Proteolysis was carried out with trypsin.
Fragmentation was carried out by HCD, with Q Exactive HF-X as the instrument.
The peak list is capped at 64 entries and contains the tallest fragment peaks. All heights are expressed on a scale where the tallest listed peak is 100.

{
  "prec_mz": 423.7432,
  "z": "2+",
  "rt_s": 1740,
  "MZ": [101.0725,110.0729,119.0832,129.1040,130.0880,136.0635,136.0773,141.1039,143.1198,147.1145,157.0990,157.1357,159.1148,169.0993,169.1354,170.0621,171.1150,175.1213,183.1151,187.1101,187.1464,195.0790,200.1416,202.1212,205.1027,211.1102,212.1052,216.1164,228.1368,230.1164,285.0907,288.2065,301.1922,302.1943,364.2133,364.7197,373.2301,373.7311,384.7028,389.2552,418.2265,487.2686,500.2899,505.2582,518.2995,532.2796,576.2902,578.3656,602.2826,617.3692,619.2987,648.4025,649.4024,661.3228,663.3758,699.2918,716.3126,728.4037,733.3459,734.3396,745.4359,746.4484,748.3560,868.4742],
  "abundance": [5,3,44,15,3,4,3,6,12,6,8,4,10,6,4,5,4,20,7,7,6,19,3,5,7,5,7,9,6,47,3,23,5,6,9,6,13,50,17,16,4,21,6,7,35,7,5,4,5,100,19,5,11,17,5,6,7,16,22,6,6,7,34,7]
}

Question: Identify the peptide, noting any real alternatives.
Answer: TQVETLR, 0.99

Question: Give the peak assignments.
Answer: 617.37 -> y5; 230.12 -> b2; 518.30 -> y4; 288.21 -> y2; 175.12 -> y1; 728.40 -> y6-NH3; 389.26 -> y3; 364.21 -> y6-H2O 2+; 212.11 -> b2-H2O; 745.44 -> y6; 500.29 -> y4-H2O; 202.12 -> a2; 301.19 -> a3; 101.07 -> Q immonium

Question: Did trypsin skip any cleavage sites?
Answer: It has none.

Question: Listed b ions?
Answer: b2.